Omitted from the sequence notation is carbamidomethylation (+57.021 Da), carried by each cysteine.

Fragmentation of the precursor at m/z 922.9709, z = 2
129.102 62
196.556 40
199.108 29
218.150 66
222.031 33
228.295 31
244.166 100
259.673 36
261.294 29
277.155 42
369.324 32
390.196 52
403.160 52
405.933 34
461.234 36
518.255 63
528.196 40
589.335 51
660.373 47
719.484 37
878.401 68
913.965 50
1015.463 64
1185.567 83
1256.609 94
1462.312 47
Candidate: KVDFVAGLHTVCGAGDAK (90%)
Monoisotopic mass: 1843.9251 Da
Error: +1.2 ppm
Share of listed intensity explained: 56%
Bond coverage: 8 of 17
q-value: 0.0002
Precursor neutral mass: 1843.927 Da
Residues the ladder does not order: K1-V5, G7-L8, T10-C12, G15-D16, A17-K18
Peak identities: 218.150 y2+, 390.196 y4+, 461.234 y5+, 518.255 y6+, 878.401 y9+, 1015.463 y10+, 1185.567 y12+, 1256.609 y13+, 589.335 b5+, 660.373 b6+, 129.102 y1-H2O+, 913.965 parent-H2O++

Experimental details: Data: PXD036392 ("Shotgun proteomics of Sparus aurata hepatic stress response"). The specimen is from Sparus aurata. Recorded for this sample: material: liver; trial: net handling; time: 45 days. Protein cleavage by trypsin. Measurements were performed with Q Exactive as the instrument.